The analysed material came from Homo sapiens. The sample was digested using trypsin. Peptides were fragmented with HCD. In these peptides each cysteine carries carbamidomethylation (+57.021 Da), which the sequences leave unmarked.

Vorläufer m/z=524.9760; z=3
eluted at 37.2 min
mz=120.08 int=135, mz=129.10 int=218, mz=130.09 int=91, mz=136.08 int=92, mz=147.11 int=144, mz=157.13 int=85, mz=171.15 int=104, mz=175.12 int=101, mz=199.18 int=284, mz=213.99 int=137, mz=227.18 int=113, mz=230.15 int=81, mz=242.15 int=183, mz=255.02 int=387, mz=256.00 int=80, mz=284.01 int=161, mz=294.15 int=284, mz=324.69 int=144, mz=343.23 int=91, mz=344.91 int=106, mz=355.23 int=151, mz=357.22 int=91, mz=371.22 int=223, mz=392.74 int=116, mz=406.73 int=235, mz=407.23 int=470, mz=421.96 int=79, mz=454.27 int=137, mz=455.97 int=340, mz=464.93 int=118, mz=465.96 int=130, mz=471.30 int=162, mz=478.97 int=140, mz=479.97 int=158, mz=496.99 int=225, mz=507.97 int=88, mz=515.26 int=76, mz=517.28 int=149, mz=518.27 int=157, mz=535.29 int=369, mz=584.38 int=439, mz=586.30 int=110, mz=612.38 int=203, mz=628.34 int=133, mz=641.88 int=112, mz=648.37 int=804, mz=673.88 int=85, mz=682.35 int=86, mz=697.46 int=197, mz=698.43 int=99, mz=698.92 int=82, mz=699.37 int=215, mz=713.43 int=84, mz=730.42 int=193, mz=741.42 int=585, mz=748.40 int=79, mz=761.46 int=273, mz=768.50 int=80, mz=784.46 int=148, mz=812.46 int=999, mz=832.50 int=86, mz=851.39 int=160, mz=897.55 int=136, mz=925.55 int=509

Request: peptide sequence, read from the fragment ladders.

The precursor m/z of 524.9760 at charge 3+ translates to a neutral mass of 1571.906 Da.

For the y series, read from the C-terminus and start from water plus a proton (19.018):
y1 147.11: +128.09 = K
y2 294.15: +147.04 = M(+15.99)
y3 407.23: +113.08 = L/I
y4 535.29: +128.06 = Q
y5 648.37: +113.08 = L/I
y6 761.46: +113.09 = L/I
y7 832.50: +71.04 = A
What remains between the final y ion and the whole peptide (MH+)? 740.41 = a gap of unknown composition

Here is the b series, read from the N-terminus and starting from a proton (1.007):
b2 227.18: +226.17 = possibly L/I + L/I
b 612.38: +385.20 = a gap of unknown composition
b 741.42: +129.04 = E
b 812.46: +71.04 = A
b 925.55: +113.09 = L/I

That gives {226.17}{385.20}EALLQLM[+15.9949]K; these steps do not settle the rest. Each L may be isoleucine.

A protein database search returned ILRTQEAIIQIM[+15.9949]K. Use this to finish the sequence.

The gap of 226.17 is IL, calculated 226.168.
The gap of 385.20 is RTQ, calculated 385.207.
The peptide's calculated mass is 1571.907 Da.

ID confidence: 99%
Peak annotations: 147.11 y1 +K; 294.15 y2 +M[+15.9949]; 407.23 y3 +I; 535.29 y4 +Q; 648.37 y5 +I; 324.69 y5(2+); 761.46 y6 +I; 832.50 y7 +A; 673.88 y11(2+); 730.42 y12(2+) +L; 227.18 b2 +IL; 612.38 b5 +RTQ; 741.42 b6 +E; 371.22 b6(2+); 812.46 b7 +A; 406.73 b7(2+); 925.55 b8 +I; 129.10 y1-18; 130.09 y1-17; 230.15 y2-64; 343.23 y3-64; 471.30 y4-64; 517.28 y4-18; 518.27 y4-17; 584.38 y5-64; 697.46 y6-64; 768.50 y7-64; 641.88 y11-64(2+); 199.18 a2; 713.43 a6; 897.55 a8; 242.15 int. IQ; 355.23 int. IIQ; 515.26 int. RTQE